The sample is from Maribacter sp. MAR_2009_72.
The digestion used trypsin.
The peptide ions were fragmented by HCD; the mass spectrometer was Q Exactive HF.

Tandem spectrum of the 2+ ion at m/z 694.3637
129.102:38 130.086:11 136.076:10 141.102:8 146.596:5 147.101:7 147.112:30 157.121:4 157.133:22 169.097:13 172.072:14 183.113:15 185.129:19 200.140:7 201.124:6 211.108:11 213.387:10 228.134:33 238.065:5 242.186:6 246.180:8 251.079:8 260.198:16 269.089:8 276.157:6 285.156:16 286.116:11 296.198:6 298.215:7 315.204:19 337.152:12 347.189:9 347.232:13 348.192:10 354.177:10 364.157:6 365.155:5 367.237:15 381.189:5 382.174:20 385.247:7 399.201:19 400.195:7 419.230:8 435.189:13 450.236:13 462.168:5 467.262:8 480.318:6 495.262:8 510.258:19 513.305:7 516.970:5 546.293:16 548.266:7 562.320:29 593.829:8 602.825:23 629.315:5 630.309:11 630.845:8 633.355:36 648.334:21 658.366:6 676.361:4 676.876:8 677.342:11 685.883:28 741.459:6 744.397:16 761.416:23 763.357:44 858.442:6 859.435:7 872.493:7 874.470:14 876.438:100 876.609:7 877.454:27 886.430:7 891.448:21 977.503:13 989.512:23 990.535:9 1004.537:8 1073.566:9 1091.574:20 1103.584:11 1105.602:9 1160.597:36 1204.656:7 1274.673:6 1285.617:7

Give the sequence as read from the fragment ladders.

The 2+ precursor ion, m/z 694.3637, has neutral mass 1386.713 Da.

y fragments, read from the C-terminus, starting with one water and one proton (19.018):
y1 147.112: +128.094 = K
y2 246.180: +99.068 = V
y3 347.232: +101.052 = T
y5 562.320: +215.088 = a gap consistent with N + T, or Q + S
y6 633.355: +71.035 = A
y7 761.416: +128.061 = Q
y8 876.438: +115.022 = D
y9 989.512: +113.074 = L/I
MH+ - last y ion: 398.21 = a gap, left open

b ions: N-terminus first, starting mass one proton (1.007):
b2 228.134: +227.127 = a gap consistent with A + R, or L/I + N, or Q + V
b3 285.156: +57.022 = G
b4 399.201: +114.045 = N

That gives <227.127>GNLDQA<215.088>TVK; these steps do not settle the rest. L = Leu or Ile.

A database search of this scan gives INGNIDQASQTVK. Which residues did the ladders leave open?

Gap 227.127 -> IN (227.127)
Gap 215.088 -> SQ (215.091)
The peptide's calculated mass is 1386.710 Da.

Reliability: 99%
Fragment assignments:
129.102: y1-H2O+
130.086: y1-NH3+
147.112: y1+
200.140: a2+
211.108: b2-NH3+
228.134: b2+
246.180: y2+
285.156: b3+
286.116: int. NGN
347.232: y3+
381.189: b4-H2O+
382.174: b4-NH3+
399.201: b4+
495.262: y9++
562.320: y5+
629.315: y12-NH3++
633.355: y6+
744.397: y7-NH3+
761.416: y7+
858.442: y8-H2O+
876.438: y8+
989.512: y9+
1103.584: y10+
1160.597: y11+